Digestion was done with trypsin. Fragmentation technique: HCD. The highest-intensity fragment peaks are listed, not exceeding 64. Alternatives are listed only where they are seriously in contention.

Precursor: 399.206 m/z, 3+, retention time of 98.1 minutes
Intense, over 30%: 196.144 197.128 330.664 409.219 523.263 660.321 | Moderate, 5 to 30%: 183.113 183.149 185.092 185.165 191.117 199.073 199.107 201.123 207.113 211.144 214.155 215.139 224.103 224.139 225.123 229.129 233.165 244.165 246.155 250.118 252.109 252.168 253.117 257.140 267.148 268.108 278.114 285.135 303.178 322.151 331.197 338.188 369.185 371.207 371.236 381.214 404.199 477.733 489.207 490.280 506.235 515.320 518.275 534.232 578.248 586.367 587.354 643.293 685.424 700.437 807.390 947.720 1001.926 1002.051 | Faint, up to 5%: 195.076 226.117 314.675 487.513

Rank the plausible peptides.
QLFFHNYAR (99%)

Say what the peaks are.
y2: 246.155
y3: 409.219
y4: 523.263
y5: 660.321
y5(2+): 330.664
y6: 807.390
y6(2+): 404.199
y7(2+): 477.733
y2-NH3: 229.129
y4-NH3: 506.235
y5-NH3: 643.293
y5-NH3(2+): 322.151
b2-H2O: 224.139
b2-NH3: 225.123
b3-H2O: 371.207
b4-H2O: 518.275
a2: 214.155
int. NY-CO: 250.118
int. HN: 252.109
int. FH-CO: 257.140
int. NY: 278.114
int. FH: 285.135